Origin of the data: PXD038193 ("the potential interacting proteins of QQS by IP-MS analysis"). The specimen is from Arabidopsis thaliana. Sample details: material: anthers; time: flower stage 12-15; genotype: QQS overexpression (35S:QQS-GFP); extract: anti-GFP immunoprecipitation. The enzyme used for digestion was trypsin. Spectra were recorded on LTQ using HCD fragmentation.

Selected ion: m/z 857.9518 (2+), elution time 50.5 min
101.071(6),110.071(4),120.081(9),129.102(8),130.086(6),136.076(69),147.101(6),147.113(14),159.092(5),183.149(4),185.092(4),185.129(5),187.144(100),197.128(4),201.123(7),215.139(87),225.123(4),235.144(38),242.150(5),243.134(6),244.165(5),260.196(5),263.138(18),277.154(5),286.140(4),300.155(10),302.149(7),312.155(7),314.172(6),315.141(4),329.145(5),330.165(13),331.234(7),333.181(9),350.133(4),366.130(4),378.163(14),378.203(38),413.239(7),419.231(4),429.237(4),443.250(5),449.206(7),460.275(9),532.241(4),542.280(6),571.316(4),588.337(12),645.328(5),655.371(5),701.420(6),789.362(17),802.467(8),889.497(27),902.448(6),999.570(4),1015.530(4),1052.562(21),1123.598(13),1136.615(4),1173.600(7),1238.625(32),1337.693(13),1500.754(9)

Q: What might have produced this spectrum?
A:
1) TIYVDAYSTIQEAIK, probability 99%

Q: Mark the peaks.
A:
| m/z | ion |
|---|---|
| 101.071 | Imm-Q |
| 129.102 | y1-H2O |
| 130.086 | y1-NH3 |
| 136.076 | Imm-Y |
| 147.113 | y1 |
| 185.129 | int(AI) |
| 187.144 | a2 |
| 197.128 | b2-H2O |
| 215.139 | b2 |
| 235.144 | int(YV-CO) |
| 242.150 | int(IQ) |
| 260.196 | y2 |
| 263.138 | int(YV) |
| 277.154 | int(IY) |
| 286.140 | int(VDA) |
| 314.172 | int(EAI) |
| 329.145 | int(QEA) |
| 331.234 | y3 |
| 350.133 | int(DAY) |
| 378.163 | int(YVD) |
| 378.203 | b3 |
| 443.250 | y4-NH3 |
| 449.206 | int(YVDA) |
| 460.275 | y4 |
| 588.337 | y5 |
| 645.328 | b6-H2O |
| 701.420 | y6 |
| 802.467 | y7 |
| 889.497 | y8 |
| 1052.562 | y9 |
| 1123.598 | y10 |
| 1238.625 | y11 |
| 1337.693 | y12 |
| 1500.754 | y13 |